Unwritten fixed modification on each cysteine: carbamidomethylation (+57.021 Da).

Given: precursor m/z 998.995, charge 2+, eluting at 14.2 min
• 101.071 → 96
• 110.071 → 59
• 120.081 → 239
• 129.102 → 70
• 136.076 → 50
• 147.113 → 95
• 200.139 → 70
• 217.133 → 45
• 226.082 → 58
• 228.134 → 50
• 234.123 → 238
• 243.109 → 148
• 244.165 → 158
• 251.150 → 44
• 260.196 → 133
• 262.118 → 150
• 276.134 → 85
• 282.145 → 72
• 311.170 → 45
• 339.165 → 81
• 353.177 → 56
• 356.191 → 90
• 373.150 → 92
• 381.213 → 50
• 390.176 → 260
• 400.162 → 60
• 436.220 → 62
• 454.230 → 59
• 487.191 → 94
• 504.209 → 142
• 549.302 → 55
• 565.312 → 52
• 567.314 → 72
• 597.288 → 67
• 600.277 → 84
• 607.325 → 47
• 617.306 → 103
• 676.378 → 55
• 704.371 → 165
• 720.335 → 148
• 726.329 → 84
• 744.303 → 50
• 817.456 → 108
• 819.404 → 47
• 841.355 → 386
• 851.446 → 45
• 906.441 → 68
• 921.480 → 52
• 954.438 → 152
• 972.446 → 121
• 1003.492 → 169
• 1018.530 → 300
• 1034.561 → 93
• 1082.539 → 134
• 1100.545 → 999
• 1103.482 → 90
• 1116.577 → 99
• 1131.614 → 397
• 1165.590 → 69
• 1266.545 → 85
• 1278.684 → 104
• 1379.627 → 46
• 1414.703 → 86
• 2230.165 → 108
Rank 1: SLFAHDDSVMYLQFVPK
Posterior probability: 0.90
Modifications: none
Matched intensity: 16%
Backbone bonds with an ion: 6 of 16
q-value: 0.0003
Matched peaks: 120.081 [imm F] | 244.165 [y2] | 954.438 [b9-H2O] | 972.446 [b9] | 101.071 [imm Q] | 147.113 [y1] | 1103.482 [b10] | 1266.545 [b11] | 129.102 [y1-H2O] | 110.071 [imm H] | 136.076 [imm Y] | 1379.627 [b12]

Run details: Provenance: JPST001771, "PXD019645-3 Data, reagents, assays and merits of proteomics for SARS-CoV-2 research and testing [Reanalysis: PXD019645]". Conditions of this sample: material: cells. Digest: trypsin. Acquisition instrument: Orbitrap Fusion Lumos.